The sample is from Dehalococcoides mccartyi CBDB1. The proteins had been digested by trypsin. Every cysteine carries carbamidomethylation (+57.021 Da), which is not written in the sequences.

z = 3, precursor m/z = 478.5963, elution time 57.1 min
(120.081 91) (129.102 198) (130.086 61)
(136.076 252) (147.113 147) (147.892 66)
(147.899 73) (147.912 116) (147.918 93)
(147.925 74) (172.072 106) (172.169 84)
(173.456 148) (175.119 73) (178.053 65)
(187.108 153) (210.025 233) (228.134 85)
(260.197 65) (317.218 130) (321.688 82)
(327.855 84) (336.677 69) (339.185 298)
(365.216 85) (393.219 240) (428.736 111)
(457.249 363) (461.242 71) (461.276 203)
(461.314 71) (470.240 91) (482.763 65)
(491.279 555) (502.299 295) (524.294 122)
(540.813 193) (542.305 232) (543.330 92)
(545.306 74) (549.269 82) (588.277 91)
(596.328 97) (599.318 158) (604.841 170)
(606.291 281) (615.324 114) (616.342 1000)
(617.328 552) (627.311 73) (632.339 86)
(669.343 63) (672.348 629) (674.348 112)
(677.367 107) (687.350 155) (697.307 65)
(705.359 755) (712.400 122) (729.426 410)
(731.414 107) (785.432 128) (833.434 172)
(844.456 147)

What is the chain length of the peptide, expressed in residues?
Peptide length = 14 residues.

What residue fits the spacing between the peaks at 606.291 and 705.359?
The difference is 99.068, which corresponds to valine (V), residue mass 99.068.

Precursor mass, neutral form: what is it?
Result 1432.767 Da; calc: (m/z − 1.00728) × 3.

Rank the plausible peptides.
GKEFSGVLNGQGLK, probability 0.99

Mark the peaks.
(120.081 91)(immonium F) (129.102 198)(y1-H2O) (130.086 61)(y1-NH3)
(136.076 252)(unknown) (147.113 147)(y1) (147.892 66)(unknown)
(147.899 73)(unknown) (147.912 116)(unknown) (147.918 93)(unknown)
(147.925 74)(unknown) (172.072 106)(unknown) (172.169 84)(unknown)
(173.456 148)(unknown) (175.119 73)(unknown) (178.053 65)(unknown)
(187.108 153)(unknown) (210.025 233)(unknown) (228.134 85)(unknown)
(260.197 65)(y2) (317.218 130)(y3) (321.688 82)(unknown)
(327.855 84)(unknown) (336.677 69)(unknown) (339.185 298)(unknown)
(365.216 85)(y7++) (393.219 240)(unknown) (428.736 111)(unknown)
(457.249 363)(unknown) (461.242 71)(unknown) (461.276 203)(unknown)
(461.314 71)(unknown) (470.240 91)(unknown) (482.763 65)(unknown)
(491.279 555)(unknown) (502.299 295)(y5) (524.294 122)(unknown)
(540.813 193)(unknown) (542.305 232)(unknown) (543.330 92)(unknown)
(545.306 74)(unknown) (549.269 82)(b5) (588.277 91)(b6-H2O)
(596.328 97)(unknown) (599.318 158)(y6-NH3) (604.841 170)(unknown)
(606.291 281)(b6) (615.324 114)(unknown) (616.342 1000)(y6)
(617.328 552)(unknown) (627.311 73)(unknown) (632.339 86)(unknown)
(669.343 63)(unknown) (672.348 629)(unknown) (674.348 112)(unknown)
(677.367 107)(a7) (687.350 155)(b7-H2O) (697.307 65)(unknown)
(705.359 755)(b7) (712.400 122)(y7-NH3) (729.426 410)(y7)
(731.414 107)(unknown) (785.432 128)(unknown) (833.434 172)(unknown)
(844.456 147)(unknown)